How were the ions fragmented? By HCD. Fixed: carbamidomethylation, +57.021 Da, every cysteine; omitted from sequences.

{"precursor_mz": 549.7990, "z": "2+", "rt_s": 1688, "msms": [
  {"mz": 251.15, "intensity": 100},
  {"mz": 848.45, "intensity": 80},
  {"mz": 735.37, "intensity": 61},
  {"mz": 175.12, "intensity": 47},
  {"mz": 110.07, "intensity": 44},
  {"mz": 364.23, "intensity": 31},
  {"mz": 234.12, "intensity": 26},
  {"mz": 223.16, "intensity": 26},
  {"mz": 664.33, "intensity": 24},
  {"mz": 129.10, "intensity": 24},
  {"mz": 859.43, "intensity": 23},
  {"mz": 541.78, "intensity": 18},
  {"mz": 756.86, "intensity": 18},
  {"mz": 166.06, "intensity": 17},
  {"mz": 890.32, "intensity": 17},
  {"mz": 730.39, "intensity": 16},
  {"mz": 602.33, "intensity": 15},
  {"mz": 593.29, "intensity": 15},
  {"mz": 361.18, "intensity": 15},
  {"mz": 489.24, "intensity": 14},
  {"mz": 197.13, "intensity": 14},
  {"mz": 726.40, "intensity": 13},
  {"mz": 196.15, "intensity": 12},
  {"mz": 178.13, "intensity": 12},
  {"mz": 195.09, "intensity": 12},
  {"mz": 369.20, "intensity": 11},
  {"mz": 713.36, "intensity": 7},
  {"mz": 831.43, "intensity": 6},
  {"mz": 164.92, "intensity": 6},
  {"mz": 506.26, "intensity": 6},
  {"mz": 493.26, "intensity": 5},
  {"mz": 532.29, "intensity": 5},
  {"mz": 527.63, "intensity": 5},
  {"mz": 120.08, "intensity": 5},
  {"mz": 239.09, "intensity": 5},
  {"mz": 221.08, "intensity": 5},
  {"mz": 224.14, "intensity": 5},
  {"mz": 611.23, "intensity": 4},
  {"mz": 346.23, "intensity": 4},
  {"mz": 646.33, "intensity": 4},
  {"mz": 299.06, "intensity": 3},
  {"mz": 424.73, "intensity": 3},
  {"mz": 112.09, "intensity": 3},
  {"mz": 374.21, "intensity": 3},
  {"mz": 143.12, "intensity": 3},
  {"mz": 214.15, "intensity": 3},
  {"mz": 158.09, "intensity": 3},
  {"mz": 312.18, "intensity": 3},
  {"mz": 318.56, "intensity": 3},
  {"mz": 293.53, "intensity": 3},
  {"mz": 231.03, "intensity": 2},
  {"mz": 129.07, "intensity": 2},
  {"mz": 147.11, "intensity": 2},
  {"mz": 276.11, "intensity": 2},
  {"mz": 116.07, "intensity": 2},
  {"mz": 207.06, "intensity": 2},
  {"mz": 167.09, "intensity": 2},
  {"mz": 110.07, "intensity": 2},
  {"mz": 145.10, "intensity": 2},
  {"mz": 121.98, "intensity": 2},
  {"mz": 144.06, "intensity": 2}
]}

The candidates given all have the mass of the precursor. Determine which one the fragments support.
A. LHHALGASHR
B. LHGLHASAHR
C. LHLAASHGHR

Answer: C (LHLAASHGHR). b and y ions matched: 6 for A, 6 for B and 12 for C.

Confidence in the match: near certain
Fragment annotation: 175.12 y(1) +R, 312.18 y(2) +H, 369.20 y(3) +G, 506.26 y(4) +H, 593.29 y(5) +S, 664.33 y(6) +A, 735.37 y(7) +A, 848.45 y(8) +L, 424.73 y(8)^2, 493.26 y(9)^2 +H, 251.15 b(2) +LH, 364.23 b(3) +L, 158.09 y(1)-NH3, 831.43 y(8)-NH3, 346.23 b(3)-H2O, 223.16 a(2), 167.09 internal-HG-CO, 195.09 internal-HG, 110.07 Imm-H, 112.09 Imm-R-NH3